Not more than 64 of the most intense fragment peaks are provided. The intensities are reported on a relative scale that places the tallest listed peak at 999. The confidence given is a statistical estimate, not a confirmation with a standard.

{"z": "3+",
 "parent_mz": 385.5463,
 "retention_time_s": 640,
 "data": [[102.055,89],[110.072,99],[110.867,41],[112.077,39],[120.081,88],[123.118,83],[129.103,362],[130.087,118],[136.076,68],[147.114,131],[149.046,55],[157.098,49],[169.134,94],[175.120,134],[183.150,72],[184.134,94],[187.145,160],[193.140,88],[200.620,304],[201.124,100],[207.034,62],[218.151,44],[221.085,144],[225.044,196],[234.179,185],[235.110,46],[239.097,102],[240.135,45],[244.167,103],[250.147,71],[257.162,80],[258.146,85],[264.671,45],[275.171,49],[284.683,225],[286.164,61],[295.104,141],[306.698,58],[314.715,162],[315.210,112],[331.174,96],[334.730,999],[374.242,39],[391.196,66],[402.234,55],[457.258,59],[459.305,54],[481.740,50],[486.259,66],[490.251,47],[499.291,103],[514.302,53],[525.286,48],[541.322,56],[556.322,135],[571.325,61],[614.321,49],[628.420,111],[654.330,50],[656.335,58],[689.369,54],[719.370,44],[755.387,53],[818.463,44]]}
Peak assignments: y1 +K 147.11; y2 +P 244.17; y4 +SA 402.23; y5 +P 499.29; y5 2+ 250.15; y6 +D 614.32; b3 +SRS 331.17; b6 +PLD 656.34; y1-H2O 129.10; y1-NH3 130.09; y10-H2O 2+ 525.29
Match: SRSPLDPSAPK (prob. 90%)
Theoretical neutral mass: 1153.6091 Da; Precursor mass error: +6.9 ppm; Cleavages seen: 6 of 10; Source protein: Protein ATP11, mitochondrial (ATP11, P32453); Observed mass: 1153.617 Da; Residues whose order the peaks leave open: S1-S3, P4-L5, S8-A9

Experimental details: Sample: Saccharomyces cerevisiae. The sample: material: mitochondria; genotype: fmp40 deletion; method: Orbitrap Exploris 480, DDA positive mode. Proteolysis: trypsin. Fragmentation mode: HCD.